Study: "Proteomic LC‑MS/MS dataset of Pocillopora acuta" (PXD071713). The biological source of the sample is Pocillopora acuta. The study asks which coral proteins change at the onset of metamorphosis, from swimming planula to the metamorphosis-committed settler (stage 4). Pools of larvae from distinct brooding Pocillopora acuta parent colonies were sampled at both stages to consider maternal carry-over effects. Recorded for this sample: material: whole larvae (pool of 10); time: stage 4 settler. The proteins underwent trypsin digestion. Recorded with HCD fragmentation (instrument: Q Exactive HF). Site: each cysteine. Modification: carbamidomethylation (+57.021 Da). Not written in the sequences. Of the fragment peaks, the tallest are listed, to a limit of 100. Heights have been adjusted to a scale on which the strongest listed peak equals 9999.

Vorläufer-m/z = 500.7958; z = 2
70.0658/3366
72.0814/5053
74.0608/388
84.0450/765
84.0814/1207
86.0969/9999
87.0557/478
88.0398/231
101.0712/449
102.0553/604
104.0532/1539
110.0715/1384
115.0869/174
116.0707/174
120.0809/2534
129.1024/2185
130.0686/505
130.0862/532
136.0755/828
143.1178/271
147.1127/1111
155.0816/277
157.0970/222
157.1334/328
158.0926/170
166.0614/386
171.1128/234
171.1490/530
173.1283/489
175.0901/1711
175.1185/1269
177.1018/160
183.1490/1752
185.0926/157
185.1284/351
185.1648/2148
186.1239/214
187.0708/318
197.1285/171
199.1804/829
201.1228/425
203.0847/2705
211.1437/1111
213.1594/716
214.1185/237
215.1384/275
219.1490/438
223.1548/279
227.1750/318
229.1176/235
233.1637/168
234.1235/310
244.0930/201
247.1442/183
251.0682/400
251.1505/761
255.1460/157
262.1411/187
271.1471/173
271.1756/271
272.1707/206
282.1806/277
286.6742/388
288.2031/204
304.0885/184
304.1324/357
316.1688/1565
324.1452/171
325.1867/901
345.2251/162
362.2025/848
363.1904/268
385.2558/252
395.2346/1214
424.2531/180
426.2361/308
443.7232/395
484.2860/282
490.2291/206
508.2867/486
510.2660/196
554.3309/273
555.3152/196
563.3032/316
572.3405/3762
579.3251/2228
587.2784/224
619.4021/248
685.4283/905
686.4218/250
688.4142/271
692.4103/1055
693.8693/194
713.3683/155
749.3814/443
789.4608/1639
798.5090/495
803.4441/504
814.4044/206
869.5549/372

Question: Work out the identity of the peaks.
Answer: 147.1127 -> y1, 362.2025 -> y3, 572.3405 -> y5, 286.6742 -> y5(2+), 685.4283 -> y6, 798.5090 -> y7, 203.0847 -> b2, 316.1688 -> b3, 129.1024 -> y1-H2O, 130.0862 -> y1-NH3, 554.3309 -> y5-H2O, 555.3152 -> y5-NH3, 175.0901 -> a2, 325.1867 -> int(PIN), 426.2361 -> int(PINT), 70.0658 -> imm(P), 74.0608 -> imm(T), 84.0814 -> imm(K-NH3), 86.0969 -> imm(L/I), 87.0557 -> imm(N), 104.0532 -> imm(M)

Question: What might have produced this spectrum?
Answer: MALLPINTK
Match confidence: 99%
Also possible: n/a

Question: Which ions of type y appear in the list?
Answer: y1, y3, y5, y6 and y7.

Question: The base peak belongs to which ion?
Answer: At m/z 86.0969 the ion is imm(L/I), which denotes the immonium ion of leucine or isoleucine.